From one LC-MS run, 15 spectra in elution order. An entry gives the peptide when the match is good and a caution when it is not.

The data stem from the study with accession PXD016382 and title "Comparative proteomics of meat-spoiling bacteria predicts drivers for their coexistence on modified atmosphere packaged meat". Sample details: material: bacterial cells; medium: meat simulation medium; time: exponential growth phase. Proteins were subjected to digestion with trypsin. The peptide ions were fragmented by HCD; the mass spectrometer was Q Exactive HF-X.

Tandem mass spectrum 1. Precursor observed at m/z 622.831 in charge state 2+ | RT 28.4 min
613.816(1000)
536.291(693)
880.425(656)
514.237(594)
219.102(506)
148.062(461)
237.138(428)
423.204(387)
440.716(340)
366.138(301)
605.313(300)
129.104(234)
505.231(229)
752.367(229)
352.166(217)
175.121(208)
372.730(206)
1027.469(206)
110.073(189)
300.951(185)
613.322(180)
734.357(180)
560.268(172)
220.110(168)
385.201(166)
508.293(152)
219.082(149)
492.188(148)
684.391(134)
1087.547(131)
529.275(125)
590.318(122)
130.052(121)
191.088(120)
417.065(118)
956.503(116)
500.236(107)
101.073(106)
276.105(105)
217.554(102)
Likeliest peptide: RMSANPIANGGR with an M+1 precursor
How sure: fair
Fragment assignments: 613.816: precursor-NH3²⁺, 175.121: y1, 613.322: precursor-H2O²⁺, 560.268: b5, 385.201: y4-H2O, 684.391: y7, 1087.547: y11, 956.503: y10

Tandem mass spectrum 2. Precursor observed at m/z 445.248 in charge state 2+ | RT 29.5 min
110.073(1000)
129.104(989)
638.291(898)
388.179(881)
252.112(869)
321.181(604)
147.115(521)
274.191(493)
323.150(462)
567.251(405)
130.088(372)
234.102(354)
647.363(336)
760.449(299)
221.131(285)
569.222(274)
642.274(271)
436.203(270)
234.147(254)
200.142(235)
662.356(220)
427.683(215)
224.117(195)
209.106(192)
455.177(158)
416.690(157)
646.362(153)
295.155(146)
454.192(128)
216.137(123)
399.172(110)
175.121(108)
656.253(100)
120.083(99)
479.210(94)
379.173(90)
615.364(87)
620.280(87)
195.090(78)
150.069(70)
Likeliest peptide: not identified

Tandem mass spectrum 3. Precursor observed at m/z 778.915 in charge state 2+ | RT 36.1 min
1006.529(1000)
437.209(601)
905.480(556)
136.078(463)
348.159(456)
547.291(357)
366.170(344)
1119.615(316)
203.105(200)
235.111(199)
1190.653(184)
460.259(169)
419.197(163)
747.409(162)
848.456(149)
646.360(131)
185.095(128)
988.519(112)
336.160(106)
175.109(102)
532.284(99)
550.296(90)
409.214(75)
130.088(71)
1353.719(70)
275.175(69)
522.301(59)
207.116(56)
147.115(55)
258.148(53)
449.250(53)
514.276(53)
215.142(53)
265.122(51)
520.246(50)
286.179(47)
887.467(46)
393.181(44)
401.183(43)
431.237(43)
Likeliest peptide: TTYAITGTTVSGQQK with an M+1 precursor
How sure: firm
Intensity explained: 97%
Organism: Leuconostoc gasicomitatum
Stretches of unproven order: G12-Q13
Fragment assignments: 1006.529: y10, 437.209: b4, 905.480: y9, 136.078: imm Y, 348.159: b3-H2O, 547.291: y5, 366.170: b3, 1119.615: y11, 203.105: b2, 235.111: YA internal, 1190.653: y12, 460.259: y4, 419.197: b4-H2O, 747.409: y7, 848.456: y8, 646.360: y6, 185.095: b2-H2O, 988.519: y10-H2O, 336.160: TYA internal, 175.109: a2, 532.284: b5-H2O, 550.296: b5, 409.214: a4, 130.088: y1-NH3, 1353.719: y13, 275.175: y2, 522.301: a5, 207.116: YA-CO internal, 147.115: y1, 258.148: y2-NH3, 215.142: IT internal, 265.122: TY internal, 286.179: AIT internal, 887.467: y9-H2O, 401.183: SGQQ internal

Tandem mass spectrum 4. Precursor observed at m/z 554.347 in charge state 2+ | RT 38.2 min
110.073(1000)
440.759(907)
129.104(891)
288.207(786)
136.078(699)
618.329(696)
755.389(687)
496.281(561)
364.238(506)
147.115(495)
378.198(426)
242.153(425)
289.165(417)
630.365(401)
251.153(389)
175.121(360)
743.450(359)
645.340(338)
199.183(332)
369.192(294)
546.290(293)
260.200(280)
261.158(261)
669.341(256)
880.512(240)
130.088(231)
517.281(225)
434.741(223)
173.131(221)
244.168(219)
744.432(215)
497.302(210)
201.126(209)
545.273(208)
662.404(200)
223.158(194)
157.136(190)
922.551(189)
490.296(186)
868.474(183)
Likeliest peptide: IIHLGQIANK with an M+1 precursor
How sure: firm
Intensity explained: 39%
Organism: Leuconostoc gasicomitatum
Stretches of unproven order: G5-Q6, I7-A8
Fragment assignments: 110.073: imm H, 440.759: y8²⁺, 129.104: y1-H2O, 364.238: b3, 147.115: y1, 630.365: y6, 743.450: y7, 199.183: a2, 261.158: y2, 880.512: y8, 130.088: y1-NH3, 497.302: y9²⁺, 662.404: b6

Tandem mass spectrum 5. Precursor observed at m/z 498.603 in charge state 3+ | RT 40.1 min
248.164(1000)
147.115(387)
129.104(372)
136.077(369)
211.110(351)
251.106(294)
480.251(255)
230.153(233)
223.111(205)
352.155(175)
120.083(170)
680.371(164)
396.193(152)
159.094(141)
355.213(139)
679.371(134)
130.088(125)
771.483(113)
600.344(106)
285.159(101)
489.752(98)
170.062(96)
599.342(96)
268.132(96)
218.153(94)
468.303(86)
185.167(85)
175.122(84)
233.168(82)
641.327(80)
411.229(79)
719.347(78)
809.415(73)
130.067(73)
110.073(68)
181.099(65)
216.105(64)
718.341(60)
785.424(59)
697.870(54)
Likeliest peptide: HINIGMGGPTSGVPR with an M+1 precursor
How sure: speculative
Fragment assignments: 489.752: b10²⁺, 175.122: y1, 411.229: y4-NH3, 809.415: y9-H2O, 110.073: imm H

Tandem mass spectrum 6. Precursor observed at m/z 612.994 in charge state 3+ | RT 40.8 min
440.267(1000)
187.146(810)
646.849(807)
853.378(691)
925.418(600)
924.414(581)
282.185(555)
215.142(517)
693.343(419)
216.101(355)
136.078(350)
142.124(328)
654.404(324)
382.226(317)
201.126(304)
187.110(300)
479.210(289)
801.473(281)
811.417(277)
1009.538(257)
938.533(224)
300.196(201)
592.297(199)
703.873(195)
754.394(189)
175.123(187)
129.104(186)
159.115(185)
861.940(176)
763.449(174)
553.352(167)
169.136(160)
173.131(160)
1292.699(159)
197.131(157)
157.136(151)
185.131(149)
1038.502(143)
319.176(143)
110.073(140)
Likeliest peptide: LTNTNPEQHFTLPPAR with an M+1 precursor
How sure: firm
Intensity explained: 47%
Stretches of unproven order: P6-Q8, P13-A15
Fragment assignments: 440.267: y4, 187.146: a2, 646.849: y11²⁺, 215.142: b2, 216.101: TN internal, 654.404: y6, 801.473: y7, 811.417: y14²⁺, 938.533: y8, 703.873: y12²⁺, 754.394: y13²⁺, 175.123: y1, 861.940: y15²⁺, 553.352: y5, 1292.699: y11, 197.131: b2-H2O, 110.073: imm H

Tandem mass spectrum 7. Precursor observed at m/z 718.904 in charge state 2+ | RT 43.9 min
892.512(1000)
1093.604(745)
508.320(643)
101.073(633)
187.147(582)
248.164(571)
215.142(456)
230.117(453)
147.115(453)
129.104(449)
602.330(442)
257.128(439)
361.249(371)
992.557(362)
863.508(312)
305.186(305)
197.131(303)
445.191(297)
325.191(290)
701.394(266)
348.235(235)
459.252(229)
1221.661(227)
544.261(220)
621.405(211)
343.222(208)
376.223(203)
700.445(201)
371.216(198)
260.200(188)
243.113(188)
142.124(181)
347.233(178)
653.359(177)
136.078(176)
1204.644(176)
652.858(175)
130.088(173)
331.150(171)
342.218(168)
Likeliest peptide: ITQTENQIFLTK with an M+1 precursor
How sure: firm
Intensity explained: 63%
Stretches of unproven order: I1-T2, N6-Q7
Fragment assignments: 1093.604: y9, 508.320: y4, 101.073: imm Q, 187.147: a2, 248.164: y2, 215.142: b2, 230.117: TQ internal, 147.115: y1, 129.104: y1-H2O, 602.330: y10-H2O²⁺, 361.249: y3, 992.557: y8, 863.508: y7, 197.131: b2-H2O, 325.191: b3-H2O, 1221.661: y10, 621.405: y5, 243.113: NQ internal, 653.359: y11-H2O²⁺ 13C, 1204.644: y10-NH3, 652.858: y11-H2O²⁺, 130.088: y1-NH3

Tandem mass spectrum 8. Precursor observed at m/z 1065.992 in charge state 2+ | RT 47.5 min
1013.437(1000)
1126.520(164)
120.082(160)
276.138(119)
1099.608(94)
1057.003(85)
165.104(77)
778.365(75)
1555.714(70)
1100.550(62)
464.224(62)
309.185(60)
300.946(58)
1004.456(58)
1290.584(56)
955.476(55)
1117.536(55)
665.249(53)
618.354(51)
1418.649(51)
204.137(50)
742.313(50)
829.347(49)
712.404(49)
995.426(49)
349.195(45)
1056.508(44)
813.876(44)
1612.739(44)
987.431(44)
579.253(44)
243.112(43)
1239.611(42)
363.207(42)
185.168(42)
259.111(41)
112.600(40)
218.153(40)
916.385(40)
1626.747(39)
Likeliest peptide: FQGGQGDSNLLPSSYDDMAK with an M+1 precursor
How sure: firm
Intensity explained: 70%
Organism: Leuconostoc gasicomitatum
Stretches of unproven order: F1-Q2, G3-Q5, D7-N9, A19-K20
Fragment assignments: 1013.437: y9, 1126.520: y10, 120.082: imm F, 276.138: b2, 778.365: y14²⁺, 1555.714: y14, 464.224: y4, 1004.456: b10, 1117.536: b11, 665.249: PSSYDD internal, 742.313: y6, 829.347: y7, 995.426: y9-H2O, 349.195: y3, 1612.739: y15, 987.431: b10-NH3, 579.253: y5, 243.112: QGG internal, 1239.611: y11, 259.111: b2-NH3, 218.153: y2, 916.385: y8

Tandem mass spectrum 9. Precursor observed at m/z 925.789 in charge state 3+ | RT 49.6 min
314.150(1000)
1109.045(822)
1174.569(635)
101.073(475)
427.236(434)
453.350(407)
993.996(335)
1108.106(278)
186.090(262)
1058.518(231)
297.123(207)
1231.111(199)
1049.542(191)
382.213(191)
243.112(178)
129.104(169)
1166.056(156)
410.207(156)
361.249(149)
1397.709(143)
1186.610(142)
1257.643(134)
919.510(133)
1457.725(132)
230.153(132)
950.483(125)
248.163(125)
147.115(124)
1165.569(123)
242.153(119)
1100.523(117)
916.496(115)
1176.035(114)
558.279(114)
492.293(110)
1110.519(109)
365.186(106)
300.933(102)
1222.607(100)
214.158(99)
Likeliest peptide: ANQLMTESNQSLAEAHNVQSEMLTK with an M+1 precursor
How sure: firm
Intensity explained: 79%
Organism: Leuconostoc gelidum
Stretches of unproven order: A1-N2, N9-L12, A13-E14, N17-E21
Fragment assignments: 314.150: b3, 1109.045: y20²⁺, 1174.569: y21²⁺, 101.073: imm Q, 427.236: b4, 993.996: y18²⁺, 186.090: b2, 1058.518: y19²⁺, 297.123: b3-NH3, 1231.111: y22²⁺, 1049.542: y9, 243.112: NQ internal, 129.104: y1-H2O, 1166.056: y21-NH3²⁺, 410.207: b4-NH3, 361.249: y3, 1186.610: y10, 1257.643: y11, 1457.725: y13, 230.153: y2-H2O, 950.483: y17²⁺, 248.163: y2, 147.115: y1, 242.153: QL internal, 1100.523: y20-NH3²⁺, 558.279: b5, 492.293: y4, 214.158: QL-CO internal

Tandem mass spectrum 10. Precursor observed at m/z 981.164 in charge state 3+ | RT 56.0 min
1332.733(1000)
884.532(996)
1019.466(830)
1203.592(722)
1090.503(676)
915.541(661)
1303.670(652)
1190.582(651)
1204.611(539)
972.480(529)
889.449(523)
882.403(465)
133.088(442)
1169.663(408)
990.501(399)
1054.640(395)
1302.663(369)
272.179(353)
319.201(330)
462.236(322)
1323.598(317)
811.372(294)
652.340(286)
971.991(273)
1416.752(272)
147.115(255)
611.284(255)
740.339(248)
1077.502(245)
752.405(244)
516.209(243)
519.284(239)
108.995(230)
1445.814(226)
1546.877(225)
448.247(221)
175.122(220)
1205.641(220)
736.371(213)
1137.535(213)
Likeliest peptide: DVAEIAHPDEILLTVDAM[Oxidation]TGQNAAETAK with an M+2 precursor
How sure: good
Intensity explained: 33%
Organism: Leuconostoc gasicomitatum
Stretches of unproven order: D1-H7, P8-E10, T14-V15, D16-A17, G20-A23, T26-A27
Fragment assignments: 1303.670: b12, 1190.582: b11, 972.480: y10-H2O, 889.449: y9, 990.501: y10, 319.201: y3, 1323.598: y13, 652.340: b12²⁺, 1416.752: b13, 147.115: y1, 1077.502: b10, 519.284: y5, 448.247: y4, 736.371: b7, 1137.535: y11

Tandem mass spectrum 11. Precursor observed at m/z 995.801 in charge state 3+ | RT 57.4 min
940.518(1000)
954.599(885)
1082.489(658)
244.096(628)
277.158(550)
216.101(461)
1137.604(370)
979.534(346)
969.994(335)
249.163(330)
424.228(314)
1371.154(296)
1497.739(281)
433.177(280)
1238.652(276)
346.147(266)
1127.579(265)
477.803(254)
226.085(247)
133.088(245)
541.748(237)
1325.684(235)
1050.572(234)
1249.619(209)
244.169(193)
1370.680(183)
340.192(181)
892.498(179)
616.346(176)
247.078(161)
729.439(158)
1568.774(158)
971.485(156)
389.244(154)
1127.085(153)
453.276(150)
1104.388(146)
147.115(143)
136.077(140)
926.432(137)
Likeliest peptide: NEGGEDEGN[Deamidated]SDPRDEEEAVPIEIILEK with an M+1 precursor
How sure: tentative
Fragment assignments: 940.518: y16²⁺, 954.599: y8, 244.096: b2, 216.101: a2, 1371.154: y25²⁺, 1127.579: y20²⁺, 477.803: y8²⁺, 226.085: b2-H2O, 1249.619: y22²⁺, 340.192: PIE internal, 389.244: y3, 453.276: PIEI internal, 147.115: y1

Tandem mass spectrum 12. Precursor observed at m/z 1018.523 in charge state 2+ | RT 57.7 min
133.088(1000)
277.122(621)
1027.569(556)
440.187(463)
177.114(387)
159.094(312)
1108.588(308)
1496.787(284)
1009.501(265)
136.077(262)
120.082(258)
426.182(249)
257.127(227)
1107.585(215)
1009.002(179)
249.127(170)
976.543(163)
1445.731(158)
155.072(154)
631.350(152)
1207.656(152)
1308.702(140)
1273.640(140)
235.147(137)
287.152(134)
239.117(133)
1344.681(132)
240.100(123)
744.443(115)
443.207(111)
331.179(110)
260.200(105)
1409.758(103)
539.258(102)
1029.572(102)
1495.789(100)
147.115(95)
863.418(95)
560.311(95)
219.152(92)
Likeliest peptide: FEYVSTTVMSQATDTILK with an M+2 precursor
How sure: good
Intensity explained: 41%
Stretches of unproven order: F1-E2, S5-V8, S10-I16
Fragment assignments: 277.122: b2, 440.187: b3, 1108.588: y10 13C, 1496.787: y14 13C, 1009.501: precursor-NH3²⁺ 13C, 136.077: imm Y, 120.082: imm F, 1107.585: y10, 1009.002: precursor-NH3²⁺, 249.127: a2, 976.543: y9, 260.200: y2, 539.258: b4, 1495.789: y14, 147.115: y1

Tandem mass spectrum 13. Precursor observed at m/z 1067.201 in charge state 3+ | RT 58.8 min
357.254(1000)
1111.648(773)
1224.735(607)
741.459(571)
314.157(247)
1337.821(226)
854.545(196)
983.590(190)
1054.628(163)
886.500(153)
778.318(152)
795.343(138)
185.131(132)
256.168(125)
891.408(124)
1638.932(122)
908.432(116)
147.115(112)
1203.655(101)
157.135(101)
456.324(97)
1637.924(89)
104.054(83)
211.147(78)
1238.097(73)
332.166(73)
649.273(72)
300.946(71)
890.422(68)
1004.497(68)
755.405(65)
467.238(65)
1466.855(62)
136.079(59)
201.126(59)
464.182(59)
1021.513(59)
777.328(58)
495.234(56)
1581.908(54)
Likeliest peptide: no reliable match

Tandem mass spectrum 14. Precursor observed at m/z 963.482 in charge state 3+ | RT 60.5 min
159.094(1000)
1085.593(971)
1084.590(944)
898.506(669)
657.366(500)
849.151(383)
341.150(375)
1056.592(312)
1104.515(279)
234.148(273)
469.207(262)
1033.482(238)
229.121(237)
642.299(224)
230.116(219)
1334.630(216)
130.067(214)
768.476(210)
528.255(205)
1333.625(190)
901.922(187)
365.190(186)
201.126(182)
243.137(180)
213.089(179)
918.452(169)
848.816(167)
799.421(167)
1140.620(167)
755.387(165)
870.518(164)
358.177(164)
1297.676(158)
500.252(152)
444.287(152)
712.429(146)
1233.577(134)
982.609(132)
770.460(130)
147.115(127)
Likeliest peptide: RPLLMTWWPDQQTQADYLNYMSK with an M+3 precursor
How sure: good
Intensity explained: 69%
Organism: Leuconostoc gelidum
Stretches of unproven order: R1-T6, P9-Q12, T13-Q14
Fragment assignments: 159.094: imm W, 1085.593: b8 13C, 1084.590: b8, 898.506: b7, 341.150: PDQ internal, 1056.592: a8, 1104.515: y9, 234.148: y2, 469.207: PDQQ internal, 1033.482: y8, 642.299: y5, 230.116: QT internal, 1334.630: y11 13C, 528.255: y4, 1333.625: y11, 365.190: y3, 213.089: PD internal, 918.452: y7, 755.387: y6, 870.518: a7, 358.177: QQT internal, 712.429: b6, 147.115: y1

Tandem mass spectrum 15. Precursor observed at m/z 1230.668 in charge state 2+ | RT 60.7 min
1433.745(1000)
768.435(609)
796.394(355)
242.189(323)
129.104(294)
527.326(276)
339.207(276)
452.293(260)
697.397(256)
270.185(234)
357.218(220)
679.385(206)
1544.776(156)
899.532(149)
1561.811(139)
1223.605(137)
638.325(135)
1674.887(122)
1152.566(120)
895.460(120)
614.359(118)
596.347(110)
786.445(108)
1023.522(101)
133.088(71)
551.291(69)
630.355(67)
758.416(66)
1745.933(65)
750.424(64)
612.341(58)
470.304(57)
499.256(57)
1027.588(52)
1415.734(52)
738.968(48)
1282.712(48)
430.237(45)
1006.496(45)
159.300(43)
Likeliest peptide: [Carbamidomethyl]-VLSLGSTALQPLAEQVGTSFQEK
How sure: fair
Fragment assignments: 1433.745: y13, 768.435: b8-H2O, 796.394: y7, 242.189: a2, 129.104: a1, 527.326: b5, 339.207: b3-H2O, 452.293: b4-H2O, 697.397: b7-H2O, 270.185: b2, 357.218: b3, 1544.776: y14-NH3, 899.532: b9, 1561.811: y14, 1223.605: y11, 638.325: y5, 1674.887: y15, 1152.566: y10, 895.460: y8, 614.359: b6, 596.347: b6-H2O, 786.445: b8, 1023.522: y9, 551.291: y4, 1745.933: y16, 470.304: b4, 1027.588: b10, 1415.734: y13-H2O, 1006.496: y9-NH3